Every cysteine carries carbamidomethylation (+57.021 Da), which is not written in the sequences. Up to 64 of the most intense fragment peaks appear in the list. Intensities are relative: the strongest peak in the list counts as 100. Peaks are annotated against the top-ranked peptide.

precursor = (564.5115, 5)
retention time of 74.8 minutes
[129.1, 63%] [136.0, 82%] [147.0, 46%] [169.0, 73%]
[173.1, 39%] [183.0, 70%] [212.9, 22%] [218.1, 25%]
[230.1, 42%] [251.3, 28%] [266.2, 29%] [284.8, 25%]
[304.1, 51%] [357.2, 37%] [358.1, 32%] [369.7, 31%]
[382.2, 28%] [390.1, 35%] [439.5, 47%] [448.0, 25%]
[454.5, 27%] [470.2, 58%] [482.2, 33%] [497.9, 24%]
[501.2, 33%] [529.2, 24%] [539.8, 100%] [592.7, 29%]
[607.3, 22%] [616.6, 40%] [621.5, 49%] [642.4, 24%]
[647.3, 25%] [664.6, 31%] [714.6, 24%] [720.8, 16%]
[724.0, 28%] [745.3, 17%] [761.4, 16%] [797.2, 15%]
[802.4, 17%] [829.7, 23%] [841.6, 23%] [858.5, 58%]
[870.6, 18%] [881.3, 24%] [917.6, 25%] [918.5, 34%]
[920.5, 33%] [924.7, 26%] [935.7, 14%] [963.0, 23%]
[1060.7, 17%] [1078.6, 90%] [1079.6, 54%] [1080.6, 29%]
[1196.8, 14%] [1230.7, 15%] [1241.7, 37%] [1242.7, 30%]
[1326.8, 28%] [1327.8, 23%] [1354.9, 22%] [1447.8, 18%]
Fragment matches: y1+ = 147.0, y2+ = 218.1, y4+ = 390.1, y7+ = 761.4, y8+ = 858.5, y11+ = 1230.7, y12++ = 664.6, b3++ = 212.9, b6++ = 382.2, b8++ = 482.2, b9+ = 1078.6, b9++ = 539.8, b10+ = 1241.7, b10++ = 621.5, b11+ = 1354.9, b15++ = 924.7, y1-H2O+ = 129.1, y13-NH3+ = 1447.8, y13-H2O++ = 724.0, y17-H2O++ = 963.0, b9-H2O+ = 1060.7, a11+ = 1326.8, Imm-Y = 136.0, b9+ 13C = 1079.6, b10+ 13C = 1242.7
Assignment: [Delta:H(2)C(2)]-LKRPIELSDYIHPVCLPDKQTAAK - 75%

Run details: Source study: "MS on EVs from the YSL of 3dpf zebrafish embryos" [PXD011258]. organism=Danio rerio. Proteins were digested with trypsin. Run on LTQ Orbitrap, fragmented with HCD. Low-resolution MS/MS; allow 0.5 m/z on fragment masses.